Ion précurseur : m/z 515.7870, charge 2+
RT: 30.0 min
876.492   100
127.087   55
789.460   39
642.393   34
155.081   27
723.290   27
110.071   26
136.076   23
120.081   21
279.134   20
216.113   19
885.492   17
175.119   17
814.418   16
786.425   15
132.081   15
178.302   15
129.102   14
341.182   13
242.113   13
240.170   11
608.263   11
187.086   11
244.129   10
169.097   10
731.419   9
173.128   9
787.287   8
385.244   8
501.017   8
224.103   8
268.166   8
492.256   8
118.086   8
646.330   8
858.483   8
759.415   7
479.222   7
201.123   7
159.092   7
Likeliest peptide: GPSFTRPAVV, near certain
Mods: none | Formula: C47H75N13O13 | Theoretical neutral mass: 1029.5607 Da | Explained intensity: 55% | Cleavages seen: 6 of 9 | Cleavage: one end was not made by the enzyme | Order taken from the database: G1-P2, T5-R6, P7-A8
Fragment annotation:
ion	m/z
y1	118.086
F immonium	120.081
a2	127.087
b2	155.081
int(PA)	169.097
b3-18	224.103
b3	242.113
int(PAV)	268.166
y4	385.244
int(SFTR)	492.256
y6	642.393
b6	646.330
a8	786.425
y7	789.460
b8	814.418
y8-18	858.483
y8	876.492

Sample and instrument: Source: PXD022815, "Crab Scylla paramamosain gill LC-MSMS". Biological source: Scylla paramamosain. Proteolysis was carried out with trypsin. Recorded with HCD fragmentation (instrument: Orbitrap Fusion Lumos).